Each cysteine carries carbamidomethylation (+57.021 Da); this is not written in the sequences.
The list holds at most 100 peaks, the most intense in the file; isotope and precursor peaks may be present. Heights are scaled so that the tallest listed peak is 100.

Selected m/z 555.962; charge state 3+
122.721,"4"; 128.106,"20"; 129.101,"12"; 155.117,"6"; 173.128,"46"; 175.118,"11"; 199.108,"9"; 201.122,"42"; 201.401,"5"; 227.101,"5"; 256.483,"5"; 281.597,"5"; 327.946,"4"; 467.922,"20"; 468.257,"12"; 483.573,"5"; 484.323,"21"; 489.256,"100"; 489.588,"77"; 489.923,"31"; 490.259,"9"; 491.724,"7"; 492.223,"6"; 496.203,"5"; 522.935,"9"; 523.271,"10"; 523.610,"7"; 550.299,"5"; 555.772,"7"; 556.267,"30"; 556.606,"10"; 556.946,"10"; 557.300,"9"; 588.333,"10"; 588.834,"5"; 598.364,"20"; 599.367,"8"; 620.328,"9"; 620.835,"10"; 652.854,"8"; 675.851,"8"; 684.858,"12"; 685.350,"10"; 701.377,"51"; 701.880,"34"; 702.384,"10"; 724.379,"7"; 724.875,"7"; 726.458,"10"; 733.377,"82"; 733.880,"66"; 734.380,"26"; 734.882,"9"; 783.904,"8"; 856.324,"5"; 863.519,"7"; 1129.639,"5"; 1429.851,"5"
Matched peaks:
m/z 175.118: y1+ +R
m/z 484.323: y4+ +PVL
m/z 598.364: y5+ +N
m/z 726.458: y6+ +K
m/z 863.519: y7+ +H
m/z 620.328: y10++ +M(+15.99)QT
m/z 684.858: y11++ +E
m/z 733.377: y12++ +P
m/z 489.256: y12+++
m/z 783.904: y13++ +T
m/z 522.935: y13+++
m/z 201.122: b2+ +VT
m/z 588.333: y10-CH4SO++
m/z 652.854: y11-CH4SO++
m/z 675.851: y11-H2O++
m/z 701.377: y12-CH4SO++
m/z 724.379: y12-H2O++
m/z 724.875: y12-NH3++
m/z 173.128: a2+
m/z 199.108: int(TP)
m/z 227.101: int(PE)
m/z 489.588: y12+++ iso1
m/z 489.923: y12+++ iso2
m/z 490.259: y12+++ iso3
m/z 523.271: y13+++ iso1
m/z 523.610: y13+++ iso2
m/z 588.834: y10-CH4SO++ iso1
m/z 599.367: y5+ iso1
m/z 620.835: y10++ iso1
m/z 701.880: y12-CH4SO++ iso1
m/z 702.384: y12-CH4SO++ iso2
m/z 733.880: y12++ iso1
m/z 734.380: y12++ iso2
m/z 734.882: y12++ iso3
Possible peptides:
1) VTPEM(+15.99)QTHKNPVLR	99%
PTMs: oxidation on M5 | Intensity explained: 79% | Bonds covered: 9 of 13 | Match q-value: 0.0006 | Source protein: C-CAP/cofactor C-like domain-containing protein (cas-2, O02096) | Species: Caenorhabditis elegans

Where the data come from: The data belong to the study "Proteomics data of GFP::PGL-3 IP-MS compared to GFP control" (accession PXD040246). This sample is of Caenorhabditis elegans origin. The proteins underwent trypsin digestion. Acquisition details: instrument Orbitrap Exploris 480, fragmentation HCD.